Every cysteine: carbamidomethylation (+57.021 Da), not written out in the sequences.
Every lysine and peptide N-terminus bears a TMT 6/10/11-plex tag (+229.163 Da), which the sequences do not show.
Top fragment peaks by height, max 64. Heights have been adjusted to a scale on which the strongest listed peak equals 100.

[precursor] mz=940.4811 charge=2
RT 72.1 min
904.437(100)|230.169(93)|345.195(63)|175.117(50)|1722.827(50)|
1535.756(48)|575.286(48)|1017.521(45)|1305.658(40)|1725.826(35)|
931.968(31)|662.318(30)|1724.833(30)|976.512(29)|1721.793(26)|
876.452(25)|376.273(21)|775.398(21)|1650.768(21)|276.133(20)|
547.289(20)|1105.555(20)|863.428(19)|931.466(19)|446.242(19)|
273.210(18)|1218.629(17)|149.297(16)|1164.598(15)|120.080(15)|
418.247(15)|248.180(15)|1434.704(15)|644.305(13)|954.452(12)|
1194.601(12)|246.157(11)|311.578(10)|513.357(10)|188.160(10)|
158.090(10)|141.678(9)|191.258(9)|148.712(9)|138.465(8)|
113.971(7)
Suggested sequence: DTESLEIFQNEVAR
Reliability: near certain
Explained intensity: 70%; Cleavages seen: 11 of 13; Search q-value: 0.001; Measured neutral mass: 1878.948 Da; Cleavage: one end was not made by the enzyme; Residues whose order the peaks leave open: Q9-E11
Marked peaks: 175.12 is y1 +R | 246.16 is y2 +A | 863.43 is y7 | 976.51 is y8 +I | 1105.56 is y9 +E | 1218.63 is y10 +L | 1305.66 is y11 +S | 1434.70 is y12 +E | 345.20 is b1 +D | 446.24 is b2 +T | 575.29 is b3 +E | 662.32 is b4 +S | 775.40 is b5 +L | 904.44 is b6 +E | 1017.52 is b7 +I | 1164.60 is b8 +F | 1535.76 is b11 +QNE | 158.09 is y1-NH3 | 644.31 is b4-H2O | 418.25 is a2 | 547.29 is a3 | 931.47 is p-H2O^2+ | 931.97 is p-NH3^2+ | 276.13 is FQ internal | 120.08 is Imm-F | 230.17 is whole tag

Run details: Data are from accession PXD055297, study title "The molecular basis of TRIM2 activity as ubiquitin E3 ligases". The study covers Homo sapiens and Mus musculus. Sample conditions: method: TMT isobaric labelling, high pH reversed-phase fractionation, nanoLC-MS/MS DDA; fraction: fraction 7. The digesting enzyme was trypsin. Fragmentation type: HCD.